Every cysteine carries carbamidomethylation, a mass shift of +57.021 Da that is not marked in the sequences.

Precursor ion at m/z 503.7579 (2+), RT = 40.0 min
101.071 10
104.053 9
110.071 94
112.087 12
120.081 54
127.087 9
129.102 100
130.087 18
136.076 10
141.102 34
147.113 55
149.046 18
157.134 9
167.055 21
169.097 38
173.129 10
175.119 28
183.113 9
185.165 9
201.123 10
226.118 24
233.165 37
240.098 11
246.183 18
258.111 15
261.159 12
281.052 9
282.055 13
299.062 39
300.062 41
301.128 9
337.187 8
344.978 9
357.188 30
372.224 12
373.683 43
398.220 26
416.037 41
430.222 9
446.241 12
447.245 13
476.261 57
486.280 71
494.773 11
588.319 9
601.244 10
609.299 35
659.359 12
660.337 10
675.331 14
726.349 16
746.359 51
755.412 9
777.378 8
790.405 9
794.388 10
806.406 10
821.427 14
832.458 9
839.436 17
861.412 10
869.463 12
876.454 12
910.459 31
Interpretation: FLHYNANK, 0.99
Modified residues: none
Calculated monoisotopic mass: 1005.5032 Da
Error: -2.0 ppm
Bonds covered: 7 of 7
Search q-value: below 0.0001
Order taken from the database: none
Peak identities: 129.102 is y1-H2O | 110.071 is immonium H | 147.113 is y1 | 120.081 is immonium F | 746.359 is b6 | 373.683 is b6^2 | 233.165 is a2 | 609.299 is y5 | 398.220 is b3 | 130.087 is y1-NH3 | 675.331 is b5 | 261.159 is b2 | 446.241 is y4 | 136.076 is immonium Y | 430.222 is y7^2

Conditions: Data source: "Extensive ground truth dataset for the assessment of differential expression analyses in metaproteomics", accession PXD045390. Peptides were generated by digestion with trypsin. Setup: Orbitrap Exploris 480, HCD.